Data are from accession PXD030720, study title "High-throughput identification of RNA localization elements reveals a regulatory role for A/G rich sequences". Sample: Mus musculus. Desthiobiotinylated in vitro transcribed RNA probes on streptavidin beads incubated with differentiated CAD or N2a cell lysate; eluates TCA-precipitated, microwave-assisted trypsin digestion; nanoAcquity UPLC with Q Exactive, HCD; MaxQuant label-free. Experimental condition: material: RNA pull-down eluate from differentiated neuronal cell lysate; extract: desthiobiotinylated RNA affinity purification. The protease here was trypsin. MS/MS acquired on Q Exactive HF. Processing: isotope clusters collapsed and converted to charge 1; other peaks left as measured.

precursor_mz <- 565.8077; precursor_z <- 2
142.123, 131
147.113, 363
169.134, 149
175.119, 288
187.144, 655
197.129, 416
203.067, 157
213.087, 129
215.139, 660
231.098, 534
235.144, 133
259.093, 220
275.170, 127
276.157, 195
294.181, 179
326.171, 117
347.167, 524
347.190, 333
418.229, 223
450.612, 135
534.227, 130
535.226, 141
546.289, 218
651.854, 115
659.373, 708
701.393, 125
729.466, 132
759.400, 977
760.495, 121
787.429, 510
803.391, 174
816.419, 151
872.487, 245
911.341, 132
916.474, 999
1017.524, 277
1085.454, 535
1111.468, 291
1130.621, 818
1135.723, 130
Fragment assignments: 916.474 y8, 659.373 y6, 215.139 b2, 187.144 a2, 231.098 int(TE), 787.429 y7, 197.129 b2-H2O, 147.113 y1, 347.190 y3, 1017.524 y9, 418.229 y4, 546.289 y5, 276.157 y2, 213.087 int(TE-H2O), 326.171 b3-H2O
Peptide call: LTEQLQAAEK, confident, 99%
Modified residues: none; Formula: C48H83N13O18; Calculated monoisotopic mass: 1129.5979 Da; Error: +2.6 ppm; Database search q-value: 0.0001; From protein: Zinc finger, C3H1-type containing (Zfc3h1, B2RT41); Position in protein: 874-883; Neutral mass: 1129.601 Da; Order not shown by the fragments: none